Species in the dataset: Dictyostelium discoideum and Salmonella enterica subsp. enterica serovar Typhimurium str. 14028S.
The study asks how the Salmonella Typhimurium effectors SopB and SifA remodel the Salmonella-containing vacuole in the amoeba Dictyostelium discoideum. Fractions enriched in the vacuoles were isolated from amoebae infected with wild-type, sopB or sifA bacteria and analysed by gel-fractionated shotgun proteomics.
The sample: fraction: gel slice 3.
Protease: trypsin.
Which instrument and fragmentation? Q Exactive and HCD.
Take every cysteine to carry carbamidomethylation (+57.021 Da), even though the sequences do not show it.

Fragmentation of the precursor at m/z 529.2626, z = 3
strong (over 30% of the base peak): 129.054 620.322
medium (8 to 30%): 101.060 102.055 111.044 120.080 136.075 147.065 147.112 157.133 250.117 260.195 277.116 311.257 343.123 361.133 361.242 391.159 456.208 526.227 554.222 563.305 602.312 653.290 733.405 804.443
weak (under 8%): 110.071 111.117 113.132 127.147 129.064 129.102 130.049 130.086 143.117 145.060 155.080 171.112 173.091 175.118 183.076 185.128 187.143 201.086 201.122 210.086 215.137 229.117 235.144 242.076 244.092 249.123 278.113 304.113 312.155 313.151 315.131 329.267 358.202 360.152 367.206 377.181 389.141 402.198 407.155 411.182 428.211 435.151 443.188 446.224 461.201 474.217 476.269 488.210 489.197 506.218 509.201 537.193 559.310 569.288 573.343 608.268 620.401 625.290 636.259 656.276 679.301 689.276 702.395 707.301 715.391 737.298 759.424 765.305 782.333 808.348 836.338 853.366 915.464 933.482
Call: FENYVEALGSDTIK
Estimated probability: 0.99
Other possibilities: none in contention
Modifications: none; Formula: C71H108N16O25; Intensity explained: 67%; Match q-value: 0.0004; Protein match: Major vault protein beta (mvpB, P54659); Protein positions: 781-794; Measured neutral mass: 1584.766 Da; Stretches of unproven order: F1-E2
Ions assigned: 620.322 (y6+) | 391.159 (b3+) | 120.080 (F immonium) | 733.405 (y7+) | 361.133 (GSDT internal) | 102.055 (E immonium) | 554.222 (b4+) | 277.116 (b2+) | 147.112 (y1+) | 526.227 (a4+) | 804.443 (y8+) | 563.305 (y5+) | 361.242 (y3+) | 250.117 (NY-CO internal) | 260.195 (y2+) | 157.133 (AL-CO internal) | 602.312 (y6-H2O+) | 653.290 (b5+) | 136.075 (Y immonium) | 129.102 (y1-H2O+) | 278.113 (NY internal) | 782.333 (b6+) | 130.086 (y1-NH3+) | 249.123 (a2+) | 377.181 (NYV internal) | 933.482 (y9+) | 853.366 (b7+) | 367.206 (y7++) | 407.155 (ENY internal) | 476.269 (y4+) | 765.305 (b6-NH3+) | 244.092 (EN internal) | 836.338 (b7-NH3+) | 506.218 (ENYV internal) | 171.112 (LG internal) | 636.259 (b5-NH3+) | 304.113 (SDT internal) | 185.128 (AL internal) | 173.091 (EA-CO internal) | 201.086 (EA internal) | 229.117 (VE internal) | 145.060 (GS internal) | 187.143 (TI-CO internal) | 715.391 (y7-H2O+) | 389.141 (ENY-H2O internal) | 201.122 (VE-CO internal) | 143.117 (LG-CO internal) | 183.076 (EA-H2O internal) | 215.137 (TI internal) | 358.202 (y7-H2O++) | 537.193 (b4-NH3+)